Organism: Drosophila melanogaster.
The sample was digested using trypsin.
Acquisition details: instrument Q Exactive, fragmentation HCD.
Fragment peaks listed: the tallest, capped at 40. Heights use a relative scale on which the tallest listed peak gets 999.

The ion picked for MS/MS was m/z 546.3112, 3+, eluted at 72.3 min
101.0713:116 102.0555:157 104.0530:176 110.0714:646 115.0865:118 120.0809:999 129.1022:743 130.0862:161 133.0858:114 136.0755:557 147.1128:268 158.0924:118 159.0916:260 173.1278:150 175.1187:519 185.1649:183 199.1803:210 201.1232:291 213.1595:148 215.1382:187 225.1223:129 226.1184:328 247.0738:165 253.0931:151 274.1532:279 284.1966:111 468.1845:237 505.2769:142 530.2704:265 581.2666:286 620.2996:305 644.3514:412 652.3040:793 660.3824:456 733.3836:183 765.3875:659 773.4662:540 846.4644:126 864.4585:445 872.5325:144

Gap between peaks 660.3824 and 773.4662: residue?
A gap of 113.0838 fits leucine or isoleucine (L/I), residue mass 113.0841.

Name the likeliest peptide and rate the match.
#1 SQHDLAIVIIPQFR 99%

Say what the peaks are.
imm. Q = 101.0713, imm. H = 110.0714, imm. F = 120.0809, y1-NH3 = 158.0924, y1 = 175.1187, int IV-CO = 185.1649, int IV = 213.1595, int PQ = 226.1184, int HD = 253.0931, y4++ = 274.1532, int AIV = 284.1966, b4 = 468.1845, y4-NH3 = 530.2704, b5 = 581.2666, b6 = 652.3040, y5 = 660.3824, b7 = 765.3875, y6 = 773.4662, b8 = 864.4585, y7 = 872.5325

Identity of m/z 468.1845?
Identity of m/z 468.1845: b4 - the first 4 residues (SQHD), charge 1+.